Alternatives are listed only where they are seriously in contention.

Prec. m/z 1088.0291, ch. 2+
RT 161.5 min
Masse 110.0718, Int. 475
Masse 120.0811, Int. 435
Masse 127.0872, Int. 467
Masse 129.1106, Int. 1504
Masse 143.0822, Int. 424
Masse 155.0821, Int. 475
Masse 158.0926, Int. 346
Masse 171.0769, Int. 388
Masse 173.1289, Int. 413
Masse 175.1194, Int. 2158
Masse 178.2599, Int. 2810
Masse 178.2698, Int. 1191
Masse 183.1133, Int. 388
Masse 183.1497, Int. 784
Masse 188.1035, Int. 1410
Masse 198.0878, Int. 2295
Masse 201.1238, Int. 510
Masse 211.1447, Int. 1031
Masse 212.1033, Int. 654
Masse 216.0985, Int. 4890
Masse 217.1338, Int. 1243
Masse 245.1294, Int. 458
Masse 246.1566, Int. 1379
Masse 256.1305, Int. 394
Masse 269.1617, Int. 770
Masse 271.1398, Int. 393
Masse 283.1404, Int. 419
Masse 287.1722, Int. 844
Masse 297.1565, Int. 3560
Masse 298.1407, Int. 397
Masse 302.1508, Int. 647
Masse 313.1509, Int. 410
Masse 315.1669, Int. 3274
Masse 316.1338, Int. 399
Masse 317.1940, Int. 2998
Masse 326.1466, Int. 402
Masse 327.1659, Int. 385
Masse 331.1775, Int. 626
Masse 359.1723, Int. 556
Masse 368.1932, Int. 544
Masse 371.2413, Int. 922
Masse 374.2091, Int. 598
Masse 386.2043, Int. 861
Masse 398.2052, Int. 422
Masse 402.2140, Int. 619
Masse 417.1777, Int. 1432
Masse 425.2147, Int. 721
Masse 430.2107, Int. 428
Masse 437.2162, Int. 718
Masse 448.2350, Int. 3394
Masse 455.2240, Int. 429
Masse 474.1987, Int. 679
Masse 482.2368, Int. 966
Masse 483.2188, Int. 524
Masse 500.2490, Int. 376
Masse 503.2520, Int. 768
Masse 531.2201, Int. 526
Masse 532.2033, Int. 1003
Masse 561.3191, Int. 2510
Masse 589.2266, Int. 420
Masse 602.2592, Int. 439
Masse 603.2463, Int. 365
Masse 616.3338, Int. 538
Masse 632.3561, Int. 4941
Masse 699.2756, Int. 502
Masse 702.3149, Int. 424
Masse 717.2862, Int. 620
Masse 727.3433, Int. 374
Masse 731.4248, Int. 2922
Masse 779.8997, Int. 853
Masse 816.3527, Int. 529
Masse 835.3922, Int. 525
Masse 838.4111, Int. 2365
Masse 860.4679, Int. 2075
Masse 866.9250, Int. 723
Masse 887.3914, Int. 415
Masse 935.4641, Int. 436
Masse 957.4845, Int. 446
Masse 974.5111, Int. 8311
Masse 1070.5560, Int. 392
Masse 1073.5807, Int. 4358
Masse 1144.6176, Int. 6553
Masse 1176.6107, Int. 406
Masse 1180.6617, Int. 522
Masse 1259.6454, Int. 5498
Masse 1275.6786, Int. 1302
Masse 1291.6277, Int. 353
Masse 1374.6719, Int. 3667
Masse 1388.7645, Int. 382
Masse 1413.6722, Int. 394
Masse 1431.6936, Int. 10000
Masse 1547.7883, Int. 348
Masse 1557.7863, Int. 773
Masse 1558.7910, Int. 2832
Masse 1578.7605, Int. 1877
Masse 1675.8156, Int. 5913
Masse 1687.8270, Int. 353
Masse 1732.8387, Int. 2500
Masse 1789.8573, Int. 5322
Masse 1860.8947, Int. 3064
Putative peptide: NTVAGGPFGDDAVNEVALMAAR
Estimated probability: 0.99
Lower-ranked matches: nothing close
Molecular formula: C92H147N27O32S
Mass error: +0.5 ppm
Intensity explained: 78%
Cleavages seen: 20 of 21
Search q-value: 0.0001
From protein: Glycosyltransferase protein (pssF, Q2K5A0)
Organism: Rhizobium etli
Neutral mass: 2174.044 Da
Residues the ladder does not order: N1-T2
What each peak is:
- 120.0811: immonium F
- 127.0872: GP-CO internal
- 143.0822: AA internal
- 155.0821: GP internal
- 158.0926: y1-NH3
- 173.1289: TV-CO internal
- 175.1194: y1
- 183.1133: TV-H2O internal
- 188.1035: a2
- 198.0878: b2-H2O
- 201.1238: TV internal
- 212.1033: GGP internal
- 216.0985: b2
- 217.1338: PF-CO internal
- 245.1294: PF internal
- 246.1566: y2
- 283.1404: AGGP internal
- 287.1722: a3
- 297.1565: b3-H2O
- 298.1407: b3-NH3
- 302.1508: GPF internal
- 315.1669: b3
- 317.1940: y3
- 359.1723: GGPF internal
- 368.1932: b4-H2O
- 386.2043: b4
- 417.1777: PFGD internal
- 425.2147: b5-H2O
- 448.2350: y4
- 482.2368: b6-H2O
- 483.2188: b6-NH3
- 500.2490: b6
- 532.2033: PFGDD internal
- 561.3191: y5
- 603.2463: PFGDDA internal
- 632.3561: y6
- 727.3433: b8-NH3
- 731.4248: y7
- 838.4111: y16++
- 860.4679: y8
- 866.9250: y17++
- 957.4845: y9-NH3
- 974.5111: y9
- 1073.5807: y10
- 1144.6176: y11
- 1259.6454: y12
- 1374.6719: y13
- 1413.6722: y14-H2O
- 1431.6936: y14
- 1578.7605: y15
- 1675.8156: y16
- 1732.8387: y17
- 1789.8573: y18
- 1860.8947: y19

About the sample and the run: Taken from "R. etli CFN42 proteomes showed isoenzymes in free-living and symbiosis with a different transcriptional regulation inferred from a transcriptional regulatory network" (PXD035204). The biological material was derived from Rhizobium etli CFN 42. Experimental condition: strain: CFN42; material: free-living cells; setting: free-living culture; time: 6 h growth; medium: minimal medium with ammonium chloride and succinate. The peptides come from proteins digested with trypsin. Mass spectrometer: LTQ. Fragmentation method: HCD.